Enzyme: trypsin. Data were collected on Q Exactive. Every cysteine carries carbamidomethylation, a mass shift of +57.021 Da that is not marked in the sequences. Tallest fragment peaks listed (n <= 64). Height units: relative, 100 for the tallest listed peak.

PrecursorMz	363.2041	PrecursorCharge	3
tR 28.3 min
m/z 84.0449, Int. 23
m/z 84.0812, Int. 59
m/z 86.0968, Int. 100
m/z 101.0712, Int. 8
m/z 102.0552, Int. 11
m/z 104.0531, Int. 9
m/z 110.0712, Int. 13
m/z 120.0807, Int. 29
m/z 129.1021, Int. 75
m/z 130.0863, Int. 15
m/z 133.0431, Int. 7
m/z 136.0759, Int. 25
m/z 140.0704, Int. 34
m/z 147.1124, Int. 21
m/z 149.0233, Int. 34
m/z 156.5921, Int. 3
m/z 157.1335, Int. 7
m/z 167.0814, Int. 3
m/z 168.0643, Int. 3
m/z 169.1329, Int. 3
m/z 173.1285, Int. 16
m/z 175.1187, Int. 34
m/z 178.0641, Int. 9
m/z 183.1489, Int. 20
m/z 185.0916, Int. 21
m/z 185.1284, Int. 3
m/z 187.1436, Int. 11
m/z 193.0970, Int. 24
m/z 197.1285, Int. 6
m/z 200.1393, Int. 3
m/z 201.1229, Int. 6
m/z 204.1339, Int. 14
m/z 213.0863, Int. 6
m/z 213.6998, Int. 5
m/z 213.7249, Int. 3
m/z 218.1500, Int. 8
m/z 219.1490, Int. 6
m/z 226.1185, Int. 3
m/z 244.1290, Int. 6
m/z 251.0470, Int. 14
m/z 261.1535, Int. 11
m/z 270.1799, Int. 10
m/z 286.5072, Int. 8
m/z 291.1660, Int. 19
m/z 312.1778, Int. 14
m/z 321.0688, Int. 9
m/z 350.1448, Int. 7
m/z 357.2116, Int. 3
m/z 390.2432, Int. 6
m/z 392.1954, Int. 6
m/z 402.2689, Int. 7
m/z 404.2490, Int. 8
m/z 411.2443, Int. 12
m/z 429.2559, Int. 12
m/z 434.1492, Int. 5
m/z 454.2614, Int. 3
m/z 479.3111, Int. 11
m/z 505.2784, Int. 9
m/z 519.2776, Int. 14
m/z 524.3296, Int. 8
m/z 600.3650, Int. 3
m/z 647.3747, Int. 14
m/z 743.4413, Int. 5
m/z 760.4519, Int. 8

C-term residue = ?
Lysine, i.e. K.

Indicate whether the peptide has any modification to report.
No.

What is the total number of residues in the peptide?
The peptide has 10 residues.

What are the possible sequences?
ETPLKDISGK
Confidence in the match: 99%

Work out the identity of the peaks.
y1 147.1124; y2 204.1339; y3 291.1660; y4 404.2490; y5 519.2776; y6 647.3747; y7 760.4519; y8^2+ 429.2559; y8^3+ 286.5072; y1-18 129.1021; y1-17 130.0863; b2-18 213.0863; a1 102.0552; int(LKD) 357.2116; int(PLKD) 454.2614; E-18 immonium 84.0449; K-17 immonium 84.0812; L/I immonium 86.0968